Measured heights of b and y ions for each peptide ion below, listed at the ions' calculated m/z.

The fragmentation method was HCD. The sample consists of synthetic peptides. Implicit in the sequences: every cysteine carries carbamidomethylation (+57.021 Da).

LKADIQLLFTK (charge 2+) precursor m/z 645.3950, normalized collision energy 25
picco 147.113: 6.0 "y1"
picco 242.186: 43.0 "b2"
picco 248.160: 12.0 "y2"
picco 313.223: 7.0 "b3"
picco 395.229: 16.0 "y3"
picco 428.250: 9.0 "b4"
picco 508.313: 7.0 "y4"
picco 541.334: 6.0 "b5"
picco 588.853: 48.0 "y10++"
picco 621.397: 6.0 "y5"
picco 669.393: 3.0 "b6"
picco 749.456: 11.0 "y6"
picco 782.477: 5.0 "b7"
picco 862.540: 11.0 "y7"
picco 895.561: 9.0 "b8"
picco 977.567: 20.0 "y8"
picco 1042.630: 7.0 "b9"
picco 1048.604: 100.0 "y9"
picco 1143.677: 4.0 "b10"
picco 1176.699: 1.0 "y10"

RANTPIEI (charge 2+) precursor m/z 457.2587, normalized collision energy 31
picco 132.102: 45.0 "y1"
picco 222.122: 2.0 "b4++"
picco 228.146: 1.0 "b2"
picco 261.145: 6.0 "y2"
picco 270.648: 10.0 "b5++"
picco 342.188: 4.0 "b3"
picco 443.236: 100.0 "b4"
picco 471.281: 1.0 "y4"
picco 540.289: 5.0 "b5"
picco 653.373: 93.0 "b6"
picco 782.416: 74.0 "b7"

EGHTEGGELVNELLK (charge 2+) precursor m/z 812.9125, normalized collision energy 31
picco 147.113: 45.0 "y1"
picco 187.071: 1.0 "b2"
picco 260.197: 53.0 "y2"
picco 324.130: 100.0 "b3"
picco 373.281: 26.0 "y3"
picco 399.157: 1.0 "b8++"
picco 425.178: 43.0 "b4"
picco 455.699: 8.0 "b9++"
picco 502.324: 17.0 "y4"
picco 505.233: 10.0 "b10++"
picco 554.221: 31.0 "b5"
picco 562.254: 16.0 "b11++"
picco 611.242: 12.0 "b6"
picco 616.366: 42.0 "y5"
picco 626.776: 29.0 "b12++"
picco 668.263: 7.0 "b7"
picco 683.318: 3.0 "b13++"
picco 715.435: 21.0 "y6"
picco 719.880: 58.0 "y13++"
picco 748.391: 11.0 "y14++"
picco 797.306: 24.0 "b8"
picco 828.519: 17.0 "y7"
picco 910.390: 33.0 "b9"
picco 957.562: 8.0 "y8"
picco 1009.458: 29.0 "b10"
picco 1014.583: 17.0 "y9"
picco 1071.604: 71.0 "y10"
picco 1123.501: 12.0 "b11"
picco 1200.647: 48.0 "y11"
picco 1252.544: 24.0 "b12"
picco 1301.695: 59.0 "y12"
picco 1365.628: 13.0 "b13"
picco 1478.712: 5.0 "b14"

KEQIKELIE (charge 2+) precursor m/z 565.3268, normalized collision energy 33
picco 148.060: 76.5 "y1"
picco 258.145: 25.5 "b2"
picco 261.145: 100.0 "y2"
picco 374.229: 3.9 "y3"
picco 378.716: 15.7 "b6++"
picco 386.203: 25.5 "b3"
picco 435.258: 98.1 "b7++"
picco 491.800: 86.3 "b8++"
picco 499.287: 68.7 "b4"
picco 503.271: 3.9 "y4"
picco 627.382: 29.4 "b5"
picco 631.366: 29.4 "y5"
picco 744.450: 9.8 "y6"
picco 756.425: 27.5 "b6"
picco 869.509: 78.4 "b7"
picco 872.509: 17.7 "y7"
picco 982.593: 17.7 "b8"
picco 1001.551: 21.6 "y8"

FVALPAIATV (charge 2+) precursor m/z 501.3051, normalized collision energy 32
picco 118.086: 44.0 "y1"
picco 219.134: 83.0 "y2"
picco 247.144: 85.0 "b2"
picco 290.171: 8.0 "y3"
picco 318.181: 100.0 "b3"
picco 431.265: 27.0 "b4"
picco 528.318: 9.0 "b5"
picco 571.345: 24.0 "y6"
picco 599.355: 81.0 "b6"
picco 684.429: 8.0 "y7"
picco 712.439: 23.0 "b7"
picco 783.476: 5.0 "b8"

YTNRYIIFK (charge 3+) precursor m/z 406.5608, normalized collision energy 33
picco 147.113: 97.0 "y1"
picco 204.136: 2.0 "y3++"
picco 265.118: 5.0 "b2"
picco 268.135: 6.0 "b4++"
picco 294.181: 100.0 "y2"
picco 407.265: 29.0 "y3"
picco 420.261: 2.0 "y6++"
picco 477.282: 20.0 "y7++"
picco 527.806: 43.0 "y8++"
picco 535.262: 40.0 "b4"
picco 683.413: 3.0 "y5"
picco 698.326: 10.0 "b5"
picco 811.410: 7.0 "b6"
picco 924.494: 2.0 "b7"
picco 953.557: 1.0 "y7"

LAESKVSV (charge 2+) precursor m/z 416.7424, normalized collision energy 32
picco 118.086: 18.0 "y1"
picco 185.128: 100.0 "b2"
picco 205.118: 19.0 "y2"
picco 304.187: 7.0 "y3"
picco 314.171: 8.0 "b3"
picco 432.282: 22.0 "y4"
picco 519.314: 58.0 "y5"
picco 628.366: 7.0 "b6"
picco 648.356: 64.0 "y6"
picco 719.393: 65.0 "y7"

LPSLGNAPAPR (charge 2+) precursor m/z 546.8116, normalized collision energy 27
picco 211.144: 9.0 "b2"
picco 272.172: 2.0 "y2"
picco 298.176: 8.0 "b3"
picco 411.260: 4.0 "b4"
picco 440.262: 14.0 "y4"
picco 441.743: 2.0 "y9++"
picco 468.282: 1.0 "b5"
picco 490.270: 100.0 "y10++"
picco 511.299: 5.0 "y5"
picco 582.325: 1.0 "b6"
picco 625.342: 6.0 "y6"
picco 653.362: 2.0 "b7"
picco 682.363: 21.0 "y7"
picco 795.447: 7.0 "y8"
picco 882.479: 20.0 "y9"
picco 979.532: 4.0 "y10"

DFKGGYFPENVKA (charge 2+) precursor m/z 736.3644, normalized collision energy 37
picco 218.150: 100.0 "y2"
picco 263.103: 7.9 "b2"
picco 317.218: 9.0 "y3"
picco 391.198: 11.2 "b3"
picco 431.261: 21.4 "y4"
picco 448.219: 18.0 "b4"
picco 505.241: 14.6 "b5"
picco 560.304: 9.0 "y5"
picco 605.317: 5.6 "y11++"
picco 657.357: 70.8 "y6"
picco 668.304: 19.1 "b6"
picco 804.425: 20.2 "y7"
picco 815.372: 42.7 "b7"
picco 967.488: 6.7 "y8"
picco 1024.510: 10.1 "y9"
picco 1041.468: 12.4 "b9"
picco 1081.531: 39.3 "y10"
picco 1155.510: 7.9 "b10"
picco 1209.626: 6.7 "y11"

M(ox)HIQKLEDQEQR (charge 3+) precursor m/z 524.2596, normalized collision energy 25
picco 285.102: 40.0 "b2"
picco 303.178: 40.0 "y2"
picco 448.737: 20.0 "b7++"
picco 506.250: 40.0 "b8++"
picco 560.279: 40.0 "y4"
picco 587.297: 20.0 "y9++"
picco 643.839: 100.0 "y10++"
picco 675.306: 40.0 "y5"
picco 712.368: 40.0 "y11++"
picco 804.348: 40.0 "y6"

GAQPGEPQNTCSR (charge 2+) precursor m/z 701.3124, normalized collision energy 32
picco 129.066: 14.0 "b2"
picco 175.119: 2.0 "y1"
picco 257.124: 11.0 "b3"
picco 262.151: 2.0 "y2"
picco 354.177: 2.0 "b4"
picco 422.182: 4.0 "y3"
picco 431.695: 23.0 "y7++"
picco 523.229: 6.0 "y4"
picco 540.241: 7.0 "b6"
picco 573.254: 79.0 "y10++"
picco 637.272: 10.0 "y5"
picco 765.331: 4.0 "y6"
picco 862.384: 100.0 "y7"
picco 991.426: 6.0 "y8"
picco 1048.448: 16.0 "y9"
picco 1145.500: 90.0 "y10"

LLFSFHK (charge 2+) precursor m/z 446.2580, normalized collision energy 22
picco 147.113: 3.0 "y1"
picco 227.175: 47.0 "b2"
picco 284.172: 3.0 "y2"
picco 333.174: 13.0 "y5++"
picco 374.244: 2.0 "b3"
picco 389.716: 14.0 "y6++"
picco 431.240: 3.0 "y3"
picco 518.272: 14.0 "y4"
picco 665.341: 100.0 "y5"
picco 745.403: 2.0 "b6"
picco 778.425: 13.0 "y6"

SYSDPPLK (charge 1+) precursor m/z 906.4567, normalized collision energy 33
picco 147.113: 2.0 "y1"
picco 251.103: 5.0 "b2"
picco 260.197: 2.0 "y2"
picco 357.250: 16.0 "y3"
picco 453.162: 2.0 "b4"
picco 454.302: 100.0 "y4"
picco 550.214: 3.0 "b5"
picco 647.267: 3.0 "b6"
picco 656.361: 2.0 "y6"
picco 760.351: 2.0 "b7"

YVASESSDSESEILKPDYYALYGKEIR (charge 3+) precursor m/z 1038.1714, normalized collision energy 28
picco 175.119: 22.7 "y1"
picco 263.139: 100.0 "b2"
picco 288.203: 22.7 "y2"
picco 334.176: 27.3 "b3"
picco 417.246: 4.5 "y3"
picco 421.208: 4.5 "b4"
picco 602.362: 22.7 "y5"
picco 744.380: 18.2 "y12++"
picco 765.425: 18.2 "y6"
picco 808.428: 18.2 "y13++"
picco 878.509: 9.1 "y7"
picco 949.547: 13.6 "y8"
picco 1029.549: 22.7 "y17++"
picco 1112.610: 9.1 "y9"
picco 1137.586: 18.2 "y19++"
picco 1195.100: 4.5 "y20++"
picco 1238.616: 13.6 "y21++"
picco 1275.673: 18.2 "y10"
picco 1282.132: 22.7 "y22++"
picco 1346.653: 13.6 "y23++"
picco 1390.169: 22.7 "y24++"
picco 1425.688: 31.8 "y25++"
picco 1487.753: 81.8 "y12"
picco 1615.848: 18.2 "y13"
picco 1728.932: 9.1 "y14"
picco 1842.016: 4.5 "y15"